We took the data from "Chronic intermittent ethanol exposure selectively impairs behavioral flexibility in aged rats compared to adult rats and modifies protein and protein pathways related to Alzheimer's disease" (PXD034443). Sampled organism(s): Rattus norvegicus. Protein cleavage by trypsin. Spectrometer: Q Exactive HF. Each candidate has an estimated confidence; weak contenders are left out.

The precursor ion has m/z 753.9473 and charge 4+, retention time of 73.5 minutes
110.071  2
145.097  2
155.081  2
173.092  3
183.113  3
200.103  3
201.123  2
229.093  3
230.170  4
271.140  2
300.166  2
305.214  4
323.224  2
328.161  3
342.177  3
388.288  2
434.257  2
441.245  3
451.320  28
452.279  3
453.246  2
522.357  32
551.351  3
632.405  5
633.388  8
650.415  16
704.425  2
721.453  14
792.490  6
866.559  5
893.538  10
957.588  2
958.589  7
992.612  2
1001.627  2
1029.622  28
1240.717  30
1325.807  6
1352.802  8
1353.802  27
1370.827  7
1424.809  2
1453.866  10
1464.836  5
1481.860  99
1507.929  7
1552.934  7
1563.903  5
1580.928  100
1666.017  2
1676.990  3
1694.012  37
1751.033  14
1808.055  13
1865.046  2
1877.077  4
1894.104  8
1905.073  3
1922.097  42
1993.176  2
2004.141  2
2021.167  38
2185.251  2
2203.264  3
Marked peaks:
- y1 +K(tmtpro), 451.32
- y2 +A, 522.36
- y3 +Q, 650.42
- y4 +A, 721.45
- y5 +A, 792.49
- y6 +T, 893.54
- y7 +V, 992.61
- b1 +(tmtpro)-E, 434.26
- b2 +K(tmtpro), 866.56
- b3 +Y, 1029.62
- b5 +PN, 1240.72
- b6 +L, 1353.80
- b7 +Q, 1481.86
- b8 +V, 1580.93
- b9 +I, 1694.01
- b10 +G, 1751.03
- b11 +G, 1808.06
- b12 +N, 1922.10
- b13 +V, 2021.17
- y3-H2O, 632.41
- y3-NH3, 633.39
- y4-NH3, 704.43
- b7-NH3, 1464.84
- b8-NH3, 1563.90
- b9-NH3, 1676.99
- b12-NH3, 1905.07
- b13-NH3, 2004.14
- b15-H2O, 2203.26
- a3, 1001.63
- a6, 1325.81
- a7, 1453.87
- a8, 1552.93
- a9, 1666.02
- a12, 1894.10
- a13, 1993.18
- int(TA-CO), 145.10
- int(TA-H2O), 155.08
- int(TA), 173.09
- int(VT-H2O), 183.11
- int(AQ), 200.10
- int(VT), 201.12
- int(GGN), 229.09
- int(GNV), 271.14
- int(GGNV), 328.16
- int(IGGN), 342.18
- int(PNLQ), 453.25
- intact tag, 305.21
Matches:
  (tmtpro)-EK(tmtpro)YPNLQVIGGNVVTAAQAK(tmtpro), probability 0.99
Molecular formula: C117[13C]21H229N29[15N]6O38; Monoisotopic mass: 3011.7589 Da; Error: +0.4 ppm; Intensity explained: 91%; Bond coverage: 18 of 19; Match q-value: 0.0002; Source protein: Inosine-5'-monophosphate dehydrogenase 2 (Impdh2, E9PU28); Observed mass: 3011.760 Da